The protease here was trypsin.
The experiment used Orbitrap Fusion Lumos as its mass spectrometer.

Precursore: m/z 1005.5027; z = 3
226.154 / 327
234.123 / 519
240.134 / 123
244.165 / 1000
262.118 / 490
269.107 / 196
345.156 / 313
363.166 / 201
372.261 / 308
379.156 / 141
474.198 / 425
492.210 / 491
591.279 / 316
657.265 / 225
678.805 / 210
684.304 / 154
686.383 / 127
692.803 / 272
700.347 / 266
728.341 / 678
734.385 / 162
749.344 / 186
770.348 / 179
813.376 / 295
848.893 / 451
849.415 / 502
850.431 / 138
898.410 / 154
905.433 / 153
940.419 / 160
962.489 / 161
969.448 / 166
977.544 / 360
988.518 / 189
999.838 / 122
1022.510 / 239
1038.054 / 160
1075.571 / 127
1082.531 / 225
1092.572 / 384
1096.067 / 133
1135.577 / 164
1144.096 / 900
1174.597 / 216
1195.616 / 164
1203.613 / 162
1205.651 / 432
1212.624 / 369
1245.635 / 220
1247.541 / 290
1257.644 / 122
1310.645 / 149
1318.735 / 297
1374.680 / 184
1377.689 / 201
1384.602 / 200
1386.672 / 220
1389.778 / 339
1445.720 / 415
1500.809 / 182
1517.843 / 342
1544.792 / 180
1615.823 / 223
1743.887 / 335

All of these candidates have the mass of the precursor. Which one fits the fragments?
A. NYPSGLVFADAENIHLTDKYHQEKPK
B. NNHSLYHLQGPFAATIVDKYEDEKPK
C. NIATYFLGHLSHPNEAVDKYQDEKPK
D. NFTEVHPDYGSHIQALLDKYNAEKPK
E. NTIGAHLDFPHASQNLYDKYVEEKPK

Result: D, NFTEVHPDYGSHIQALLDKYNAEKPK.

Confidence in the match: near certain
Peak identities:
y2 244.165
y20++ 1144.096
b6 728.341
a2 234.123
b4 492.210
b2 262.118
b15++ 848.893
y10 1205.651
b4-H2O 474.198
y9 1092.572
y21++ 1212.624
y8 977.544
y13 1517.843
y12 1389.778
y2-H2O 226.154
b5 591.279
b3-H2O 345.156
y3 372.261
y11 1318.735
b14++ 813.376
b11 1247.541
b12++ 692.803
a6 700.347
internal-PDYGSH 657.265
b3 363.166
b12 1384.602
b13++ 749.344
y13-NH3 1500.809
y20-NH3++ 1135.577
y21-H2O++ 1203.613
b8 940.419
y18++ 1038.054
b16++ 905.433
y6 686.383
precursor-NH3+++ 999.838
Probable co-eluting peptide: HMQAVAEAWAQLQGSSAAR, charge 2, m/z 1006.49; its peaks: b2 269.107, y10 988.518, y11 1174.597, y12 1245.635, y13 1374.680, y14 1445.720, y15 1544.792, y16 1615.823, y17 1743.887